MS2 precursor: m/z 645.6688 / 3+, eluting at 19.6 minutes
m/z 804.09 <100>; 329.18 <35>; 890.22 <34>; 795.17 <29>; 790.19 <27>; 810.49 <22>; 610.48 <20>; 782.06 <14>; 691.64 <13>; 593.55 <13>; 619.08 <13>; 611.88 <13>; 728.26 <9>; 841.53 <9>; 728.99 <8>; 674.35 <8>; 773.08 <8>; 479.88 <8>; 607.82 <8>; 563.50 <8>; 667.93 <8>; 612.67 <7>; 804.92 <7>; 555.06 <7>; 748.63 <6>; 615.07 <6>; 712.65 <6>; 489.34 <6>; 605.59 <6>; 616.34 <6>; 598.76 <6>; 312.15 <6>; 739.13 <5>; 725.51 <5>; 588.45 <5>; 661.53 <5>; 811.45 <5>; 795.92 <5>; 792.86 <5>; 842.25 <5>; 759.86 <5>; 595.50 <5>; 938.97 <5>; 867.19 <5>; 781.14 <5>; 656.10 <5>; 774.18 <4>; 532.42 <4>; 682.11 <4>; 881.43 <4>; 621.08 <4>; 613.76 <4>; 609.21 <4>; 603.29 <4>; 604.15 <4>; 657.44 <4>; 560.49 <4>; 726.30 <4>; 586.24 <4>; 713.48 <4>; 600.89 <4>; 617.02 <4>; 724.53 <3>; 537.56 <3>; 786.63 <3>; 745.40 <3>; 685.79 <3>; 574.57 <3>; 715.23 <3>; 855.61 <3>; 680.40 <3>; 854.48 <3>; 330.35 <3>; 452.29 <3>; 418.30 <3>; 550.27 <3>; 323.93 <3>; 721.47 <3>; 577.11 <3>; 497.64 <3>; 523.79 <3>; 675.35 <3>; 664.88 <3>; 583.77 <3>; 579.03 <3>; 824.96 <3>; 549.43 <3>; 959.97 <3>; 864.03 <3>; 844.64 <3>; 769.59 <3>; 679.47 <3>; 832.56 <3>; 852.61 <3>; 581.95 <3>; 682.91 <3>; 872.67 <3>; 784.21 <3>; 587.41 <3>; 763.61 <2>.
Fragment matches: 329.18 is y3+ +PGR | 810.49 is y8+ | 728.26 is y14++ | 841.53 is y16++ +PE | 890.22 is y17++ +P | 674.35 is b6+ | 611.88 is b11++ | 804.09 is b15++ | 795.17 is b15-H2O++ | 675.35 is b6+ M+1 | 811.45 is y8+ M+1
Plausible peptides:
* RPPEGHPTPRPASPEPGR (almost certain)
Chemical formula: C83H131N29O25 | Theoretical neutral mass: 1933.9871 Da | Precursor error: -1.3 ppm | Matched intensity: 37%

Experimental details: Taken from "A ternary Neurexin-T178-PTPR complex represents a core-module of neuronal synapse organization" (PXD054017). The study covers Mus musculus and Rattus norvegicus. The sample: material: brain membrane fraction; treatment: affinity purification with anti-RTN4R; method: Orbitrap Elite, CID top10. The protease here was trypsin. Fragments were measured at unit resolution, so match them within 0.5 m/z.